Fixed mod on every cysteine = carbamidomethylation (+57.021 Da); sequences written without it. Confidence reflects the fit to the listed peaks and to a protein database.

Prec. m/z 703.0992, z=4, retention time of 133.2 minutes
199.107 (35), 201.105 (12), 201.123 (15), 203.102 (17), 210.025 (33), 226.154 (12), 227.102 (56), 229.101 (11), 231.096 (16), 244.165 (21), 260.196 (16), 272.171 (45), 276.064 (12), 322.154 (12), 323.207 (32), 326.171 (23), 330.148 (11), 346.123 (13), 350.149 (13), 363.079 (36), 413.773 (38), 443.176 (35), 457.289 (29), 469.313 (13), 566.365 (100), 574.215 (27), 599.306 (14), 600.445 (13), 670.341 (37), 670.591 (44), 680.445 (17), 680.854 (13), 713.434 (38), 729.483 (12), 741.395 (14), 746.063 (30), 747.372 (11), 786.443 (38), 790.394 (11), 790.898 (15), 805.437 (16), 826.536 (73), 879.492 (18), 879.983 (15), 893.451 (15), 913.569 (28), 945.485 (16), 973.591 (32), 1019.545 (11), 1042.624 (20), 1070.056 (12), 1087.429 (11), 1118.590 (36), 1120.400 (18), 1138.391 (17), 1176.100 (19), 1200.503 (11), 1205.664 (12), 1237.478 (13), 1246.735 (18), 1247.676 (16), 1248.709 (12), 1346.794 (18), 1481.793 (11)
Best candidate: MPTEDPTDEALKEFYESPEKVLLK
Confidence: confident
Elemental formula: C126H197N27O43S
Mass error: -3.6 ppm
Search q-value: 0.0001
Fragment matches:
260.196	y_2 +LK
600.445	y_5 +KVL
729.483	y_6 +E
826.536	y_7 +P
413.773	y_7++
913.569	y_8 +S
457.289	y_8++
1042.624	y_9 +E
1205.664	y_10 +Y
1481.793	y_12 +EF
741.395	y_12++
805.437	y_13++ +K
1019.545	y_17++
1070.056	y_18++ +T
1118.590	y_19++ +P
746.063	y_19+++
1176.100	y_20++ +D
893.451	y_23+++ +PTE
670.341	y_23++++
229.101	b_2 +MP
330.148	b_3 +T
574.215	b_5 +ED
1087.429	b_10
1200.503	b_11 +L
201.105	a_2
346.123	internal TED
443.176	internal PTED
670.591	y_23++++ M+1

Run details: The sample was sourced from Arabidopsis thaliana. Sample conditions: strain: Col-0; material: flower buds. The proteins were cleaved with trypsin. Instrument for these spectra: Q Exactive.